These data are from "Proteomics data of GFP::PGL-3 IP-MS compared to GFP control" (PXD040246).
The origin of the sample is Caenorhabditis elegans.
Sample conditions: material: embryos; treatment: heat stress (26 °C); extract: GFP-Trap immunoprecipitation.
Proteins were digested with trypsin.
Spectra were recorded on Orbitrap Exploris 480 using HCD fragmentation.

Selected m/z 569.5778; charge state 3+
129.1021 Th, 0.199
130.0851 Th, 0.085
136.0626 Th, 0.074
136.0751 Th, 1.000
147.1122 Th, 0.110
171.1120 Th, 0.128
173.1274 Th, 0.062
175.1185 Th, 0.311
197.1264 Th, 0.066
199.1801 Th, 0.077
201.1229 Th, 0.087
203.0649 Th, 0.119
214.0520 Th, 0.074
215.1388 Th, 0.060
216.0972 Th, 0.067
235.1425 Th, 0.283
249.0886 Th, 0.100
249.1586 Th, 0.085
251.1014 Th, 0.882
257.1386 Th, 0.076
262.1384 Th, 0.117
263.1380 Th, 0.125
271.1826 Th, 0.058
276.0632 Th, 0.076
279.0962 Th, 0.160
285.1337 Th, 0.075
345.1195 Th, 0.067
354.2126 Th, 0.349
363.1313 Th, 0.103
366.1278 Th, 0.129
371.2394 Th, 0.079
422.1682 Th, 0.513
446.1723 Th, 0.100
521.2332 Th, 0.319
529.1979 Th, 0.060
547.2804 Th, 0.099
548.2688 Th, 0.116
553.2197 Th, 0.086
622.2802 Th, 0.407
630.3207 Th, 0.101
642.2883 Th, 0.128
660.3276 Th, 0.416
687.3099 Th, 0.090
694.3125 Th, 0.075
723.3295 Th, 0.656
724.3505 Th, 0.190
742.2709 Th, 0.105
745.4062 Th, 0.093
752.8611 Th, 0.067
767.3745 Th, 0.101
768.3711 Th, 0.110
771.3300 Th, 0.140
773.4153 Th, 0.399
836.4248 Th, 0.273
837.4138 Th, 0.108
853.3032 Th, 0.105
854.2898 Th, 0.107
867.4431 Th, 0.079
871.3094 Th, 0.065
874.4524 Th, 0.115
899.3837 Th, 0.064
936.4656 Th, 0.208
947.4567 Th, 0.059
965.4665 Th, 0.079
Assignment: DYTM[Oxidation]NTELTTVC[Carbamidomethyl]DK (very strong)
Mods: oxidation on M4 and carbamidomethylation on C12
Formula: C69H111N17O29S2
Error: -3.5 ppm
Intensity explained: 51%
Bond coverage: 9 of 13
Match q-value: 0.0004
Protein match: Vitellogenin-2 (vit-2, P05690)
Taxon: Caenorhabditis elegans
Precursor neutral mass: 1705.712 Da
Residues whose order the peaks leave open: D1-Y2, T3-T6
Annotated peaks:
129.1021 Th, 0.199 "y1-H2O"
130.0851 Th, 0.085 "y1-NH3"
136.0626 Th, 0.074 "?"
136.0751 Th, 1.000 "Y immonium"
147.1122 Th, 0.110 "y1"
171.1120 Th, 0.128 "?"
173.1274 Th, 0.062 "int(TV-CO)"
175.1185 Th, 0.311 "?"
197.1264 Th, 0.066 "int(LT-H2O)"
199.1801 Th, 0.077 "?"
201.1229 Th, 0.087 "int(TV)"
203.0649 Th, 0.119 "?"
214.0520 Th, 0.074 "?"
215.1388 Th, 0.060 "int(LT)"
216.0972 Th, 0.067 "int(NT)"
235.1425 Th, 0.283 "?"
249.0886 Th, 0.100 "int(TM[Oxidation])"
249.1586 Th, 0.085 "?"
251.1014 Th, 0.882 "a2"
257.1386 Th, 0.076 "?"
262.1384 Th, 0.117 "y2"
263.1380 Th, 0.125 "?"
271.1826 Th, 0.058 "?"
276.0632 Th, 0.076 "int(C[Carbamidomethyl]D)"
279.0962 Th, 0.160 "b2"
285.1337 Th, 0.075 "?"
345.1195 Th, 0.067 "int(TM[Oxidation]N-H2O)"
354.2126 Th, 0.349 "?"
363.1313 Th, 0.103 "int(TM[Oxidation]N)"
366.1278 Th, 0.129 "?"
371.2394 Th, 0.079 "?"
422.1682 Th, 0.513 "y3"
446.1723 Th, 0.100 "?"
521.2332 Th, 0.319 "y4"
529.1979 Th, 0.060 "?"
547.2804 Th, 0.099 "?"
548.2688 Th, 0.116 "?"
553.2197 Th, 0.086 "?"
622.2802 Th, 0.407 "y5"
630.3207 Th, 0.101 "?"
642.2883 Th, 0.128 "?"
660.3276 Th, 0.416 "?"
687.3099 Th, 0.090 "?"
694.3125 Th, 0.075 "?"
723.3295 Th, 0.656 "y6"
724.3505 Th, 0.190 "?"
742.2709 Th, 0.105 "b6"
745.4062 Th, 0.093 "?"
752.8611 Th, 0.067 "?"
767.3745 Th, 0.101 "?"
768.3711 Th, 0.110 "?"
771.3300 Th, 0.140 "?"
773.4153 Th, 0.399 "?"
836.4248 Th, 0.273 "?"
837.4138 Th, 0.108 "?"
853.3032 Th, 0.105 "b7-H2O"
854.2898 Th, 0.107 "b7-NH3"
867.4431 Th, 0.079 "?"
871.3094 Th, 0.065 "b7"
874.4524 Th, 0.115 "?"
899.3837 Th, 0.064 "?"
936.4656 Th, 0.208 "?"
947.4567 Th, 0.059 "?"
965.4665 Th, 0.079 "?"